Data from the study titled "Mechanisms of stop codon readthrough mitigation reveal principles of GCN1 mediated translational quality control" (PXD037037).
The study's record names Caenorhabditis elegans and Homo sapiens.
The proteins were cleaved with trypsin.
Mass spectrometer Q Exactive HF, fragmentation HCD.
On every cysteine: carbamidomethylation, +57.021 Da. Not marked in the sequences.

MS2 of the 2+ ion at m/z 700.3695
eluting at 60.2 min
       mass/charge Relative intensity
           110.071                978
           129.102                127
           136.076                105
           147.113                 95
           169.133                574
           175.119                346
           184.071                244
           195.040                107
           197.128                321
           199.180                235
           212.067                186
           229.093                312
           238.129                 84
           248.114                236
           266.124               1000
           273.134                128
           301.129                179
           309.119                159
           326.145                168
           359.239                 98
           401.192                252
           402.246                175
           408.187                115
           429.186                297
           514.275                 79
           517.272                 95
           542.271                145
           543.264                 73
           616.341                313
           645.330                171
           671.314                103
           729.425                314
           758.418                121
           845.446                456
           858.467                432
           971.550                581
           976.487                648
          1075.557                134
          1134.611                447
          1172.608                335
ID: AGHYLELGAEIAR [99%]
Chemical formula: C62H98N18O19; Calculated mass: 1398.7256 Da; Explained intensity: 56%; Bonds covered: 7 of 12; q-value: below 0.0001; Measured neutral mass: 1398.724 Da; Residues the ladder does not order: A1-H3, G8-E10, I11-A12
Labelled peaks: 110.07 -> imm(H), 136.08 -> imm(Y), 175.12 -> y1+, 238.13 -> a3+, 248.11 -> b3-H2O+, 266.12 -> b3+, 273.13 -> HY-CO internal, 301.13 -> HY internal, 359.24 -> y3+, 401.19 -> a4+, 429.19 -> b4+, 514.28 -> a5+, 542.27 -> b5+, 616.34 -> y6+, 671.31 -> b6+, 729.43 -> y7+, 858.47 -> y8+, 971.55 -> y9+, 1134.61 -> y10+
Likely co-fragmented peptide: NNPVMSLQDQVR, charge 2, m/z 700.85; its peaks: 229.09 -> b2+, 326.15 -> b3+, 402.25 -> y3+, 517.27 -> y4+, 645.33 -> y5+, 758.42 -> y6+, 845.45 -> y7+, 976.49 -> y8+, 1075.56 -> y9+, 1172.61 -> y10+